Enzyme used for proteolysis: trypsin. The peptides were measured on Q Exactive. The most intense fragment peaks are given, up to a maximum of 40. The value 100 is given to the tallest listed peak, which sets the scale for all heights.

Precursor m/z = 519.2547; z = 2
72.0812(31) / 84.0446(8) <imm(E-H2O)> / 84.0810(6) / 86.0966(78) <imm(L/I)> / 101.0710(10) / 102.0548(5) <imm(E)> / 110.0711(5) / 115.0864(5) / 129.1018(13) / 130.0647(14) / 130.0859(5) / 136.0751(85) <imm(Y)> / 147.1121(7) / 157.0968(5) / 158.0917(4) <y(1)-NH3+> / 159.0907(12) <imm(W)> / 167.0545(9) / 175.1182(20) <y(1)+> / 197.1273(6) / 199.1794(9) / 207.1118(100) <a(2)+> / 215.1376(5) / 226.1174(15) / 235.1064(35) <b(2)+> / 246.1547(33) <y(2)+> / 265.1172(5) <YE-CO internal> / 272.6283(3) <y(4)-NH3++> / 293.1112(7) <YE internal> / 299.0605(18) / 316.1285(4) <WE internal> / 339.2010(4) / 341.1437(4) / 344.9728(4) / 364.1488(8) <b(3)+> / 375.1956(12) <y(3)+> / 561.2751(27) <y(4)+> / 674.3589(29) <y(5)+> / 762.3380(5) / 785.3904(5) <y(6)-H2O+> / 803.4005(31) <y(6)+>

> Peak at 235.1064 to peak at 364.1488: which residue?
For a gap of 129.0424, the match is glutamate (E), with residue mass 129.0426.

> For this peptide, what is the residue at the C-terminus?
Arginine (R)

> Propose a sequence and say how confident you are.
AYELWEAR
Chance of being right: 99%
Could also be: -

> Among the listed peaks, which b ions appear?
b2 and b3.